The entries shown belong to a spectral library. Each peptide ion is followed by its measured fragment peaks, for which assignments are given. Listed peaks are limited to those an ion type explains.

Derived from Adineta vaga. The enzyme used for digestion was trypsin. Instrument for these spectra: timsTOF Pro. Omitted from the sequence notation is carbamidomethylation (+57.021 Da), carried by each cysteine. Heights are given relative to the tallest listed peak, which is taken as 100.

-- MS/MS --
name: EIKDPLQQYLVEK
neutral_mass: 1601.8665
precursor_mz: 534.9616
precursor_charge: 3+
Product m/z  intensity    Ion
--------------------------------------
276.156      11.4         y(2)
341.180      9.0          internal-KDP
375.225      36.1         y(3)
376.222      7.4          internal-YLV
445.740      8.5          y(7)-NH3 2+
468.246      100.0        b(4)-H2O
486.256      30.3         b(4)
488.308      25.0         y(4)
504.285      8.4          internal-QYLV
565.302      52.0         b(5)-H2O
583.313      32.0         b(5)
651.374      99.1         y(5)
678.382      34.4         b(6)-H2O
680.879      8.1          y(11) 2+
696.396      23.8         b(6)
761.416      7.4          y(6)-H2O
779.430      44.2         y(6)
890.466      49.8         y(7)-NH3
907.492      20.3         y(7)
Reliability: secure

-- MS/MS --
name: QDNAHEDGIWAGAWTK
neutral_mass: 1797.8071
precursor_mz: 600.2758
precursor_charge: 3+
Product m/z  intensity    Ion
--------------------------------------
226.083      5.5          b(2)-H2O
248.160      5.8          y(2)
410.212      6.4          y(7) 2+
425.161      10.5         b(8)-H2O 2+
425.658      5.2          b(8)-NH3 2+
434.167      27.0         b(8) 2+
434.236      6.9          y(3)
452.190      4.3          internal-NAHE
505.282      17.1         y(4)
562.300      73.5         y(5)
566.229      12.1         b(5)
575.244      9.4          b(10)-NH3 2+
594.275      6.4          p-H2O 3+
594.605      28.5         p-NH3 3+
610.260      6.8          b(11)-H2O 2+
615.333      7.2          y(6)-H2O
633.338      100.0        y(6)
678.253      14.0         b(6)-NH3
695.274      4.9          b(6)
778.367      8.7          y(14) 2+
793.275      15.9         b(7)-NH3
819.414      66.7         y(7)
835.891      15.3         y(15) 2+
849.318      11.6         b(8)-H2O
850.300      52.0         b(8)-NH3
867.323      35.6         b(8)
962.390      6.5          b(9)-H2O
963.384      31.9         b(9)-NH3
980.402      30.6         b(9)
Reliability: secure

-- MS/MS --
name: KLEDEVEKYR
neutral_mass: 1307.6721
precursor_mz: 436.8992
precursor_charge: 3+
Product m/z  intensity    Ion
--------------------------------------
338.182      29.7         y(2)
353.223      52.8         b(3)-H2O
466.284      40.7         y(3)
577.310      40.7         y(4)-H2O
595.317      100.0        y(4)
615.298      24.0         b(5)
694.390      45.1         y(5)
938.446      34.1         y(7)
Reliability: secure

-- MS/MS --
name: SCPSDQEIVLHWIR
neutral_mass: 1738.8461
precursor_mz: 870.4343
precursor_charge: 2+
Product m/z  intensity    Ion
--------------------------------------
220.074      3.4          a(2)
428.176      5.5          internal-PSDQ
474.285      14.0         y(3)
557.221      8.7          internal-PSDQE
611.342      26.9         y(4)
657.230      3.3          b(6)-H2O
670.305      7.5          internal-PSDQEI
724.427      24.2         y(5)
737.900      3.7          y(12)-H2O 2+
738.389      4.9          y(12)-NH3 2+
738.890      6.1          y(12)-NH3 2+ isotope
746.898      91.6         y(12) 2+
747.401      100.0        y(12) 2+ isotope
804.286      10.3         b(7)
823.492      30.3         y(6)
861.918      11.4         p-NH3 2+
917.353      4.7          b(8)
936.579      10.3         y(7)
1065.619     9.3          y(8)
1193.677     7.1          y(9)
1492.783     3.7          y(12)
1493.788     6.3          y(12) isotope
Reliability: secure